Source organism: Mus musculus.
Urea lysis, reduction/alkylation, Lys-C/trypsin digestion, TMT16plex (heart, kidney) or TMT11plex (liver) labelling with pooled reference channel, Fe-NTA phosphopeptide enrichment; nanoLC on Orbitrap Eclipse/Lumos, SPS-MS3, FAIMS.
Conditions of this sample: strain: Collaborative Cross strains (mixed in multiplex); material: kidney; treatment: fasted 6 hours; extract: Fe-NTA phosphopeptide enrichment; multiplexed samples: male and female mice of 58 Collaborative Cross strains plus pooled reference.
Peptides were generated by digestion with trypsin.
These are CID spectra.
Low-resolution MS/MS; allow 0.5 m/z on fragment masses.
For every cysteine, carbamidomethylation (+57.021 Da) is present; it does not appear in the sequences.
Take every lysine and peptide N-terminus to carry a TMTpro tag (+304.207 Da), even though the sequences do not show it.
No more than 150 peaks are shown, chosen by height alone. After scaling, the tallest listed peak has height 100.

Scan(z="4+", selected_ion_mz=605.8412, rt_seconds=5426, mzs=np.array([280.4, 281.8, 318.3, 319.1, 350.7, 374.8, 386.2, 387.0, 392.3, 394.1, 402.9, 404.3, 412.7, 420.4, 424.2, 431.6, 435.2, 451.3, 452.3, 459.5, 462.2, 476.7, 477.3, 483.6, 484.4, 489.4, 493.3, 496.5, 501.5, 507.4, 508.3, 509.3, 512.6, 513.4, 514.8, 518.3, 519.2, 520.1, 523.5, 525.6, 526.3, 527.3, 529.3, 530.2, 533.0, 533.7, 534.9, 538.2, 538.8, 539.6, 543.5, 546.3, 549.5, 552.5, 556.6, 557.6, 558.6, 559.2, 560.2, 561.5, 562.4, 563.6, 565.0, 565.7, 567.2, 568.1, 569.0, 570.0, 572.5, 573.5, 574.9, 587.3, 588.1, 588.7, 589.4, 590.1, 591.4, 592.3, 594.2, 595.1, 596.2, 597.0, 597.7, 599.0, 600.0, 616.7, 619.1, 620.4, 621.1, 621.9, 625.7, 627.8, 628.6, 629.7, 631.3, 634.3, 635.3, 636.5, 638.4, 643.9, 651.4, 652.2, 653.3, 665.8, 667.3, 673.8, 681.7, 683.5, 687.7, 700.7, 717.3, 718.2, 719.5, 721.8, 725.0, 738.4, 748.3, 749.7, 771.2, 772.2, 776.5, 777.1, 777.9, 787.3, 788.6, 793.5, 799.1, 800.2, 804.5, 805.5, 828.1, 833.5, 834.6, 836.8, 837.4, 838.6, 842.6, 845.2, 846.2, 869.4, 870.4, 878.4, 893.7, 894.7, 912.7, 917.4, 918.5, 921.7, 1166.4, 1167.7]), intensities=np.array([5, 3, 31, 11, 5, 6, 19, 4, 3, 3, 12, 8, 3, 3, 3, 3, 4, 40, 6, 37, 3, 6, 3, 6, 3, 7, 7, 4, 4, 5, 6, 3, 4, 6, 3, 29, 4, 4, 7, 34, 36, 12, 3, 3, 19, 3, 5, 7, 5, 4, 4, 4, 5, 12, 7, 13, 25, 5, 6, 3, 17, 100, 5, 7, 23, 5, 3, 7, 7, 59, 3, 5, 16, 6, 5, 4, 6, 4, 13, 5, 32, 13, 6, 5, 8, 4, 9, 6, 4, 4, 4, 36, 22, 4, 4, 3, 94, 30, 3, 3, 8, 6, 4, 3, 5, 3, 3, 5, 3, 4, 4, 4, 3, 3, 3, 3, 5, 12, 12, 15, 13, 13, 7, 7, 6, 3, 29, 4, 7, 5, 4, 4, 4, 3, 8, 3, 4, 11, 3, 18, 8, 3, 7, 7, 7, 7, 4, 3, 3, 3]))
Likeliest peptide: SPAAS(ph)APSLPPAAAVLPSK
Probability correct: 75%
Not ruled out: S(ph)PAASAPSLPPAAAVLPSK 25%
Same sequence; the site is what is uncertain.
Protein: Reticulon-4 (Rtn4, Q99P72)
Assigned peaks for the leading candidate:
| m/z | ion |
|---|---|
| 451.3 | y1 +K |
| 635.3 | y3 +PS |
| 318.3 | y3^2 |
| 627.8 | y10^2 |
| 776.5 | y13^2 +PSL |
| 489.4 | b2 +SP |
| 560.2 | b3 +A |
| 631.3 | b4 +A |
| 869.4 | b6 +S(ph)A |
| 619.1 | y10-H2O^2 |
| 452.3 | y1 13C |
| 636.5 | y3 13C |
| 870.4 | b6 13C |